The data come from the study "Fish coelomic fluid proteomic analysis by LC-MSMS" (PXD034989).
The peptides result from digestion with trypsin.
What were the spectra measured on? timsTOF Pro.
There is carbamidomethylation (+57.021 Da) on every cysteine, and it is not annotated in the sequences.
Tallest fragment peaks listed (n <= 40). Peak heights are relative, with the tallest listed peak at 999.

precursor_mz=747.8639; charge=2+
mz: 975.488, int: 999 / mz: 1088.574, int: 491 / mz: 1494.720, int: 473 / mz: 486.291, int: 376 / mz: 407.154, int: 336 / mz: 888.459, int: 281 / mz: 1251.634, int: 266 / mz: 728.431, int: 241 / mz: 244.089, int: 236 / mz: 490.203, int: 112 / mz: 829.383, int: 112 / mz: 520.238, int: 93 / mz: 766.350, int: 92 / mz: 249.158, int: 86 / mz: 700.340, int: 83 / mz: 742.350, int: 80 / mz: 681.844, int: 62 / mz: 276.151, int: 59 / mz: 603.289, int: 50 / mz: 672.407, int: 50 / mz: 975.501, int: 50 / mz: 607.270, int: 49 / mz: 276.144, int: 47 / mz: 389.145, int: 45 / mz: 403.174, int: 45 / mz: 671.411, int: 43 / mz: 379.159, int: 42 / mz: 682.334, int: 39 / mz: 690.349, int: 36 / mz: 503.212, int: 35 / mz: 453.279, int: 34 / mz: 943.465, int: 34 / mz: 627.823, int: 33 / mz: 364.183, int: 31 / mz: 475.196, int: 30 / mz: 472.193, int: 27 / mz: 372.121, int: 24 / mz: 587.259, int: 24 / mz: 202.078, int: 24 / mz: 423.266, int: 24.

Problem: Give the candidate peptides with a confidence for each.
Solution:
  DQYISCGGKPLEK (prob. 0.99)

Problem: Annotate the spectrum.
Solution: 276.151: y_2+, 486.291: y_4+, 671.411: y_6+, 728.431: y_7+, 888.459: y_8+, 975.488: y_9+, 1088.574: y_10+, 1251.634: y_11+, 690.349: y_12++, 244.089: b_2+, 407.154: b_3+, 520.238: b_4+, 607.270: b_5+, 389.145: b_3-H2O+, 503.212: b_4-NH3+, 379.159: a_3+, 1494.720: p+, 364.183: YIS internal, 403.174: CGGK internal

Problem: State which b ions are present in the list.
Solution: b2, b3, b4 and b5.

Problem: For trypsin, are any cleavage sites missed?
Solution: Zero.

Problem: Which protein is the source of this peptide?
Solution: Uromodulin (LOC106596091, A0A1S3QK83, Salmo salar), residues 118 to 130 (shared; other genes: 1).

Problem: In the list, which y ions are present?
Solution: y2, y4, y6, y7, y8, y9, y10, y11 and y12.